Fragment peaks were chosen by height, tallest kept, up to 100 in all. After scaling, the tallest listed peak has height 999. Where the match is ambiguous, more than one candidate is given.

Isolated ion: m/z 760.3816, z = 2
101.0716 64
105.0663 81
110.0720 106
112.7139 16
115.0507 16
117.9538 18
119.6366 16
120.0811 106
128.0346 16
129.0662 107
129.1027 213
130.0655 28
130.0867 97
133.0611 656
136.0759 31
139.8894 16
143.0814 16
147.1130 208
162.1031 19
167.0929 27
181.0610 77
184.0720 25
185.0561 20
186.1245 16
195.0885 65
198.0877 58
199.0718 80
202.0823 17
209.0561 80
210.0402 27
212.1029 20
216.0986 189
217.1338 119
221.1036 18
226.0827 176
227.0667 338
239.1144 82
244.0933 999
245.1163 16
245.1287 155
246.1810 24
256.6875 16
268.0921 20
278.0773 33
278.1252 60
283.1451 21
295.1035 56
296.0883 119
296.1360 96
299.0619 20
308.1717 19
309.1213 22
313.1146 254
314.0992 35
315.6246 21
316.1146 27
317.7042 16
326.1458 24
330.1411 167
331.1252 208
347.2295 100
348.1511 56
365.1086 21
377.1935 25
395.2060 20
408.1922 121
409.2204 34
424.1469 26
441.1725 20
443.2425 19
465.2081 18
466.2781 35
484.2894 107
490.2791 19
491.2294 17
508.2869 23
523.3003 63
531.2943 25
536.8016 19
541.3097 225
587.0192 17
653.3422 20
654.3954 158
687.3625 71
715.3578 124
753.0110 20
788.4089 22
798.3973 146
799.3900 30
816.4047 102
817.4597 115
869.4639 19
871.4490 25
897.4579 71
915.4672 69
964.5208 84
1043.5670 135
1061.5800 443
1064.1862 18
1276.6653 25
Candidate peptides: {"DQSQPFYLGHTVK": 0.99}
Modifications: none | Formula: C69H102N18O21 | Precursor error: +1.3 ppm | Cleavages seen: 11 of 12 | From protein: C1GALT1-specific chaperone 1 (C1galt1c1, Q9JMG2) | Observed mass: 1518.749 Da | Order not fixed by the main ion series: D1-Q2
Peak identities: 101.0716 [immonium Q]; 110.0720 [immonium H]; 120.0811 [immonium F]; 129.1027 [y1-H2O]; 130.0867 [y1-NH3]; 136.0759 [immonium Y]; 147.1130 [y1]; 167.0929 [internal-GH-CO]; 195.0885 [internal-GH]; 216.0986 [a2]; 217.1338 [internal-PF-CO]; 221.1036 [internal-HT-H2O]; 226.0827 [b2-H2O]; 227.0667 [b2-NH3]; 239.1144 [internal-HT]; 244.0933 [b2]; 245.1287 [internal-PF]; 246.1810 [y2]; 278.1252 [internal-GHT-H2O]; 296.1360 [internal-GHT]; 308.1717 [internal-LGH]; 313.1146 [b3-H2O]; 314.0992 [b3-NH3]; 331.1252 [b3]; 347.2295 [y3]; 395.2060 [internal-GHTV]; 408.1922 [internal-PFY]; 409.2204 [internal-LGHT]; 441.1725 [b4-H2O]; 466.2781 [y4-H2O]; 484.2894 [y4]; 523.3003 [y5-H2O]; 531.2943 [y9^2]; 541.3097 [y5]; 654.3954 [y6]; 715.3578 [internal-PFYLGH]; 817.4597 [y7]; 964.5208 [y8]; 1043.5670 [y9-H2O]; 1061.5800 [y9]; 1276.6653 [y11]

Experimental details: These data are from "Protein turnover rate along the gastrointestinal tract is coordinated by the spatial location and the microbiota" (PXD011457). Organism of origin: Mus musculus. Recorded for this sample: fraction: SAX fraction pH 11. Proteolysis: trypsin. Which fragmentation method? HCD.